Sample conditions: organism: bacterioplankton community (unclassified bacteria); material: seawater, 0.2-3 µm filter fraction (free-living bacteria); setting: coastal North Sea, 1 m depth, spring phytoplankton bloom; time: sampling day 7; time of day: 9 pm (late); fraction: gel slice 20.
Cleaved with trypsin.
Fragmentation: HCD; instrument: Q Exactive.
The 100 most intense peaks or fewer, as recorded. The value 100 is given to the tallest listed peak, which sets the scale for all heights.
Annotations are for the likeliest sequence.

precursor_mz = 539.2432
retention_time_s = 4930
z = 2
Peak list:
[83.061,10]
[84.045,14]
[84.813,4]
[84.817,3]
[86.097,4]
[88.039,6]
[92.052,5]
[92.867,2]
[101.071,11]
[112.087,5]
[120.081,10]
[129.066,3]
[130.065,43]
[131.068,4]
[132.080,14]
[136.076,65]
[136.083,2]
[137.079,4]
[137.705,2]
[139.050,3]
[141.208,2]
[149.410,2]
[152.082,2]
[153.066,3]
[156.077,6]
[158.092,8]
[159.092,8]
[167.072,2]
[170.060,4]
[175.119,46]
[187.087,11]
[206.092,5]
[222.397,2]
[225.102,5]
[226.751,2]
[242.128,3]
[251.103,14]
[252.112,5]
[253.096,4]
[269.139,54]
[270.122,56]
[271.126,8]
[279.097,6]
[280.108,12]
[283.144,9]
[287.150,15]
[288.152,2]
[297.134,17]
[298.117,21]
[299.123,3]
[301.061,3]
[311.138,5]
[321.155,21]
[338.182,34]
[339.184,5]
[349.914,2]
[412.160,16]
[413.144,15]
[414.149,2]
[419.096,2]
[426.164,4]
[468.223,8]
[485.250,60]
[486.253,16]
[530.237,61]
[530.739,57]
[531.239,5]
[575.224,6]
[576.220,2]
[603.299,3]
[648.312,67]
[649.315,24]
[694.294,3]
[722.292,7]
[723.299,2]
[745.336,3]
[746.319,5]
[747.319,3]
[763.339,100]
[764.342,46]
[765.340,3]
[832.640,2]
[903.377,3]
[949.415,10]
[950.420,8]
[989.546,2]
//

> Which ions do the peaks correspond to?
ion	m/z
y5	763.339
y4	648.312
Y immonium	136.076
precursor-H2O++	530.237
y3	485.250
precursor-H2O++ isotope	530.739
y5 isotope	764.342
y1	175.119
y2	338.182
y4 isotope	649.315
b2-NH3	298.117
y2-NH3	321.155
b2-H2O	297.134
y3 isotope	486.253
b3-H2O	412.160
a2	287.150
b3-NH3	413.144
Q-NH3 immonium	84.045
int. DY-CO	251.103
a1	101.071
y6	949.415
F immonium	120.081
int. YF-CO	283.144
W immonium	159.092
y1-NH3	158.092
y3-NH3	468.223
y6 isotope	950.420
b5-H2O	722.292
D immonium	88.039
int. DY	279.097
b4-H2O	575.224
int. YF	311.138
y5-NH3	746.319
precursor-H2O++ 2nd isotope	531.239
R-NH3 immonium	112.087
y2 isotope	339.184
int. DYF	426.164
Y immonium isotope	137.079
b2-NH3 isotope	299.123
y5 2nd isotope	765.340
y5-NH3 isotope	747.319
b5-H2O isotope	723.299
b3-NH3 isotope	414.149
a2 isotope	288.152

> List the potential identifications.
#1 QWDYFYR: 99%

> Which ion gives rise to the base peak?
The signal at m/z 763.339 is annotated y5: the last 5 residues (DYFYR), charge 1+.

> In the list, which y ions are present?
y1, y2, y3, y4, y5 and y6.

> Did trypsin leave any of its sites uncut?
It has none.

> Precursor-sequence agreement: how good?
The m/z should be 539.2431 in theory, so the error is +0.2 ppm.